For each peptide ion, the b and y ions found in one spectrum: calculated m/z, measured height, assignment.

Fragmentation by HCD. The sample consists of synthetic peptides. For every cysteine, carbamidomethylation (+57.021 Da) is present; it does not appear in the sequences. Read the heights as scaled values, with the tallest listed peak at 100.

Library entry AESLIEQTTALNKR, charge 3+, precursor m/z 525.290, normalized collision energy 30
175.12 14 y1
201.09 47 b2
288.12 12 b3
303.21 6 y2
402.24 6 y7++
417.26 4 y3
466.27 12 y8++
530.34 7 y4
530.79 34 y9++
587.33 66 y10++
601.38 9 y5
643.88 17 y11++
687.39 100 y12++
702.43 13 y6
751.91 9 y13++
803.47 24 y7
931.53 14 y8
1060.57 17 y9
1173.66 4 y10

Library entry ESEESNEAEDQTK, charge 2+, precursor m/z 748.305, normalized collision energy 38
147.11 21 y1
217.08 47 b2
248.16 47 y2
346.12 29 b3
376.22 40 y3
475.17 6 b4
491.25 70 y4
620.29 57 y5
691.33 100 y6
820.37 41 y7
934.41 42 y8
1021.44 67 y9
1150.49 26 y10
1279.53 7 y11

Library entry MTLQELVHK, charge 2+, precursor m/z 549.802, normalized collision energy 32
147.11 26 y1
233.10 79 b2
284.17 82 y2
346.18 5 b3
377.22 12 y6++
383.24 26 y3
433.76 50 y7++
474.24 5 b4
476.75 2 b8++
484.28 46 y8++
496.32 27 y4
603.28 6 b5
625.37 68 y5
716.36 4 b6
753.43 77 y6
815.43 2 b7
866.51 100 y7
952.49 5 b8
967.56 47 y8

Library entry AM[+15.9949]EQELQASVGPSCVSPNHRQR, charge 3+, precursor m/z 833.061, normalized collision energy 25
219.08 42 b2
348.12 20 b3
447.74 13 y7++
476.18 24 b4
605.22 16 b5
669.33 10 y11++
697.84 52 y12++
718.31 17 b6
747.37 28 y13++
790.89 93 y14++
826.41 78 y15++
846.37 11 b7
890.44 82 y16++
946.98 86 y17++
1011.50 74 y18++
1075.53 33 y19++
1140.05 100 y20++

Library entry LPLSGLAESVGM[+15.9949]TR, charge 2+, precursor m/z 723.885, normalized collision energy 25
175.12 3 y1
211.14 32 b2
276.17 5 y2
324.23 18 b3
411.26 15 b4
423.20 4 y3
468.28 15 b5
480.22 21 y4
518.76 1 y10++
562.27 1 y11++
579.29 10 y5
581.37 21 b6
618.82 6 y12++
652.40 16 b7
666.32 26 y6
667.34 100 y13++
781.45 11 b8
795.37 28 y7
866.40 46 y8
868.48 3 b9
967.55 5 b10
979.49 10 y9
1024.57 2 b11
1036.51 23 y10
1123.54 33 y11
1171.60 2 b12
1236.63 16 y12
1272.65 1 b13
1333.68 1 y13